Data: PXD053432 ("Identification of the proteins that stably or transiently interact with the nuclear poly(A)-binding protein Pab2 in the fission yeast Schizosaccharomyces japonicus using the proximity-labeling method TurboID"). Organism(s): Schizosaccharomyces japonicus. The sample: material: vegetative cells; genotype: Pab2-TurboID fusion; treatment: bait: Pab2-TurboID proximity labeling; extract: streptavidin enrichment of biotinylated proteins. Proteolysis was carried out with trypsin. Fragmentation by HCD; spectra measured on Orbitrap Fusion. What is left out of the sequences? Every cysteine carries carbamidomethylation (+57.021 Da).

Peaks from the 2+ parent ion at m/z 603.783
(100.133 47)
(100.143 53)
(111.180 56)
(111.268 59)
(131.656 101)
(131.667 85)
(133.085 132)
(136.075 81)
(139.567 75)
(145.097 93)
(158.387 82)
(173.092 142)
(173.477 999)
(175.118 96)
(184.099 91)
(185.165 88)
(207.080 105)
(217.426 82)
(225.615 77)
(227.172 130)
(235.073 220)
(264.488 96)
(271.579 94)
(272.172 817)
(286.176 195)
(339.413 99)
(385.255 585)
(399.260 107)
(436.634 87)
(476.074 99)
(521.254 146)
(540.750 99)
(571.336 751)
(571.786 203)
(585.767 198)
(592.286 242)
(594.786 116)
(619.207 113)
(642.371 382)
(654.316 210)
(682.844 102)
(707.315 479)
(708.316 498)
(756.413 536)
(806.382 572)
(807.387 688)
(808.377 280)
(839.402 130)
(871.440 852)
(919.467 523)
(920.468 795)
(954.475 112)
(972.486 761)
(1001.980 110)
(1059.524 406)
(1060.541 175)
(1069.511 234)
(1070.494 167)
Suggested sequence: M[Oxidation]STDNAWLPR (prob. 99%)
Mods: oxidation on M1
Formula: C51H79N15O17S
Calculated monoisotopic mass: 1205.5499 Da
Intensity explained: 41%
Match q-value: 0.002
From protein: Elongation factor 3 (tef3, B6K119)
Protein positions: 841-850
Organism: Schizosaccharomyces japonicus
Precursor neutral mass: 1205.551 Da
Order not fixed by the main ion series: none
Ions assigned: 175.118 is y1; 272.172 is y2; 385.255 is y3; 571.336 is y4; 642.371 is y5; 756.413 is y6; 871.440 is y7; 972.486 is y8; 1059.524 is y9; 235.073 is b2; 954.475 is y8-H2O; 521.254 is y9-H2O(2+); 619.207 is b6-NH3; 207.080 is a2; 571.786 is p-CH4SO(2+)